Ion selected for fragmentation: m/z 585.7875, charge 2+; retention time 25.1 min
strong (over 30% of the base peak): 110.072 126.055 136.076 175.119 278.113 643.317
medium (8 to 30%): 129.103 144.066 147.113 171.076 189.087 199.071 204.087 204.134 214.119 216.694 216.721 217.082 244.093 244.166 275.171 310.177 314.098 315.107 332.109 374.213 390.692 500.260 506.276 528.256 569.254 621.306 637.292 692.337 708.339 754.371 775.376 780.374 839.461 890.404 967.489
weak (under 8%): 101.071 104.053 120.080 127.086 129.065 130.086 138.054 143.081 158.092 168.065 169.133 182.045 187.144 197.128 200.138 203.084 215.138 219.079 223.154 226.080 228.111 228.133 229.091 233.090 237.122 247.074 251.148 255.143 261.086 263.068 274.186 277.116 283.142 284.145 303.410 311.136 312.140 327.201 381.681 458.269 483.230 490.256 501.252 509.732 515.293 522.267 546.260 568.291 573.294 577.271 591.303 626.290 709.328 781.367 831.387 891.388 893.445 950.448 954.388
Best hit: YNLHPGDAQR
Confidence: secure
PTMs: none
Error: +2.3 ppm
Cleavages seen: 6 of 9
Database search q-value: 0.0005
Specificity: one end was not made by the enzyme
Order not shown by the fragments: Y1-N2, G6-D7, A8-Q9
Peak annotations:
Q immonium 101.071
H immonium 110.072
Y immonium 136.076
y1-NH3 158.092
y1 175.119
int GDA 244.093
b2-NH3 261.086
b2 278.113
y3 374.213
y7-H2O++ 381.681
y7++ 390.692
a4 500.260
b4 528.256
y5 546.260
p-NH3++ 577.271
y6-NH3 626.290
y6 643.317
y7 780.374

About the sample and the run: Proteins were proteolysed with trypsin. Fragmentation technique: HCD.